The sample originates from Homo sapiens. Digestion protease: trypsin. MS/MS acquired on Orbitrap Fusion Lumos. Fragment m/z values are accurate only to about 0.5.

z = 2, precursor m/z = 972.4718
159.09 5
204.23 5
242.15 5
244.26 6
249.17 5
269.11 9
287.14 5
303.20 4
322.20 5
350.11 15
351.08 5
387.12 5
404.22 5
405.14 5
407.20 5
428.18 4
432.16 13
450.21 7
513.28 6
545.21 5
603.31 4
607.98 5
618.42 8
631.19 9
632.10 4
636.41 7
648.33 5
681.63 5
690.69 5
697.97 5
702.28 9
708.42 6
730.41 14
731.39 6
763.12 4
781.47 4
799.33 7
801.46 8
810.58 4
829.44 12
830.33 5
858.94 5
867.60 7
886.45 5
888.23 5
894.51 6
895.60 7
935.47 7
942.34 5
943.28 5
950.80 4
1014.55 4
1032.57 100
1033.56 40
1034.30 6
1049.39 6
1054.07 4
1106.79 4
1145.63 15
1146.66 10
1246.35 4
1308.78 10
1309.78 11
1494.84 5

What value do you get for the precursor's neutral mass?
First m/z − 1.00728, then × 2: 1942.929 Da.

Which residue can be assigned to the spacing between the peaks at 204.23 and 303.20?
The residue matching the gap of 98.97 is valine (V), residue mass 99.07.

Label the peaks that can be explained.
y2 +GK (204.23); y3 +V (303.20); y8 (935.47); y9 +P (1032.57); y10 +L (1145.63); y11 +Y (1308.78); y12 +W (1494.84); y13^2+ +Y (829.44); b4 (287.14); b5 +Y (450.21); b6 +W (636.41); b7 +Y (799.33); y9-H2O (1014.55); b4-H2O (269.11); b5-H2O (432.16); b6-H2O (618.42); b7-H2O (781.47); b8-H2O (894.51); imm W (159.09); y9 iso1 (1033.56); y10 iso1 (1146.66)

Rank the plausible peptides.
GAGTYWYLPPEC(cam)FVVGK, probability 99%

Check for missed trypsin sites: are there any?
No missed sites.